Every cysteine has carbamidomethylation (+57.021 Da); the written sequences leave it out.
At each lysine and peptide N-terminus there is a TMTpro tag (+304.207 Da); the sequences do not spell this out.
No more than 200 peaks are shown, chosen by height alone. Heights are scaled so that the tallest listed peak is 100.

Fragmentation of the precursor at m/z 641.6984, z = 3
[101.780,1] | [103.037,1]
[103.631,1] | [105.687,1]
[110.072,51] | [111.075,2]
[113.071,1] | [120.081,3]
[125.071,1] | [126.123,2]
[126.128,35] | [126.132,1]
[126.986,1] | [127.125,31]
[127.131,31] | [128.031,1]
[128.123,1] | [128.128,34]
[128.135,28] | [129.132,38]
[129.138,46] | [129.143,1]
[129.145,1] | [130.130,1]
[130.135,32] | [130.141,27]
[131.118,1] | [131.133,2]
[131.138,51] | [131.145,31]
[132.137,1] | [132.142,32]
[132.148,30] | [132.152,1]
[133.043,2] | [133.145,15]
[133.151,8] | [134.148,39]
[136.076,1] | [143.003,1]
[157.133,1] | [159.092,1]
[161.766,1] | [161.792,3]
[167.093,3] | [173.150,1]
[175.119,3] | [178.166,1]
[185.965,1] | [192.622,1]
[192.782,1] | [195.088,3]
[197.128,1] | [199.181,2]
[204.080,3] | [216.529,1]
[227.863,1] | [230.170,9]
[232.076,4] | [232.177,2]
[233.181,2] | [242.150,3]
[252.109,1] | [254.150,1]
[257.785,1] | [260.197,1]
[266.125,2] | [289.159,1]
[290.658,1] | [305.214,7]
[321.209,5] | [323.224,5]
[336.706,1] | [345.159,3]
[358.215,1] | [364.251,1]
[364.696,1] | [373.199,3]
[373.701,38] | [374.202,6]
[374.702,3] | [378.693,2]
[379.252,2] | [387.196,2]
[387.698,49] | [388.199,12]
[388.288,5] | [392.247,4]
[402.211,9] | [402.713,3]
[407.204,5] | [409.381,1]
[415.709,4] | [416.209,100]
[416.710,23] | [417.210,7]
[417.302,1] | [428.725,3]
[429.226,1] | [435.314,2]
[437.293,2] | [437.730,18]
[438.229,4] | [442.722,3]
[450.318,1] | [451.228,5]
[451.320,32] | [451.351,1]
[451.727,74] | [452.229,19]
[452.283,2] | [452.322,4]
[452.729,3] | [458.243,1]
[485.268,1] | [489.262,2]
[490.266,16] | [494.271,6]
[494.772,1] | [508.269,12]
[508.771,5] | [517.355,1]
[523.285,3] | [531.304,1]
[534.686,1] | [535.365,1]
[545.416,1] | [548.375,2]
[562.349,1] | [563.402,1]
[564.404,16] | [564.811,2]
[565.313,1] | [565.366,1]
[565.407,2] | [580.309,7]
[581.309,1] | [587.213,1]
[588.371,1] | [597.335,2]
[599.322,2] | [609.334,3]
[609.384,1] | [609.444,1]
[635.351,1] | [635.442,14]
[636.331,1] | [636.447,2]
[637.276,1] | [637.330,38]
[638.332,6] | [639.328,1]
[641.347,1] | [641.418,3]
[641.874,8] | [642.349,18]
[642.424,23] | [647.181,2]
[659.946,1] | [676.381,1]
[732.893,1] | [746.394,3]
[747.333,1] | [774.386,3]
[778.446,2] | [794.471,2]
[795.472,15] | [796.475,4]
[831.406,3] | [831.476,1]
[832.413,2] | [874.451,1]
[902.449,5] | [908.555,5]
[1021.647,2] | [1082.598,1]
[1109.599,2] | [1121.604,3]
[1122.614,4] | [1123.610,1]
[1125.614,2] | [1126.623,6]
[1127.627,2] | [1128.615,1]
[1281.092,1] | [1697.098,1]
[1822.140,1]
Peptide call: SMGGHGALICALK
Match probability: 99%
Modified residues: only the fixed ones | Formula: C71[13C]14H145N19[15N]4O22S2 | Intensity explained: 78% | Cleavages seen: 12 of 12 | From protein: S-formylglutathione hydrolase (ESD, P10768) | Species: Homo sapiens | Observed mass: 1922.073 Da | Cleavage: one end was not made by the enzyme | Order not fixed by the main ion series: none
Fragment ions: 451.320: y1; 564.404: y2; 635.442: y3; 795.472: y4; 908.555: y5; 1021.647: y6; 392.247: b1; 523.285: b2; 580.309: b3; 637.330: b4; 774.386: b5; 387.698: b5^2; 831.406: b6; 416.209: b6^2; 902.449: b7; 451.727: b7^2; 508.269: b8^2; 1128.615: b9; 564.811: b9^2; 778.446: y4-17; 378.693: b5-18^2; 407.204: b6-18^2; 442.722: b7-18^2; 364.251: a1; 609.334: a4; 746.394: a5; 874.451: a7; 167.093: GH-28 internal; 195.088: GH internal; 204.080: CA-28 internal; 232.076: CA internal; 242.150: GAL internal; 252.109: GGH internal; 266.125: HGA internal; 345.159: ICA internal; 458.243: ALIC internal; 110.072: immonium H; 133.043: immonium C(cam); 305.214: whole tag; 126.123: tag reporter; 126.128: tag reporter; 126.132: tag reporter; 127.125: tag reporter; 127.131: tag reporter; 128.123: tag reporter; 128.128: tag reporter; 128.135: tag reporter; 129.132: tag reporter; 129.138: tag reporter; 129.143: tag reporter; 129.145: tag reporter; 130.130: tag reporter; 130.135: tag reporter; 130.141: tag reporter; 131.133: tag reporter; 131.138: tag reporter; 131.145: tag reporter; 132.137: tag reporter; 132.142: tag reporter; 132.148: tag reporter; 132.152: tag reporter; 133.145: tag reporter; 133.151: tag reporter; 134.148: tag reporter; 111.075: immonium H 13C; 388.199: b5^2 13C; 416.710: b6^2 13C; 417.210: b6^2 13C2; 452.229: b7^2 13C; 452.729: b7^2 13C2; 508.771: b8^2 13C; 565.313: b9^2 13C; 581.309: b3 13C; 636.447: y3 13C; 638.332: b4 13C; 796.475: y4 13C; 832.413: b6 13C

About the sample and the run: Sample organism: Homo sapiens. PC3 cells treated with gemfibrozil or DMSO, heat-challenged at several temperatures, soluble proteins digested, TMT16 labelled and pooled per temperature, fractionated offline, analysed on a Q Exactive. Experimental condition: strain: PC3; fraction: 18. Enzyme used for proteolysis: trypsin. Acquired on Q Exactive with HCD.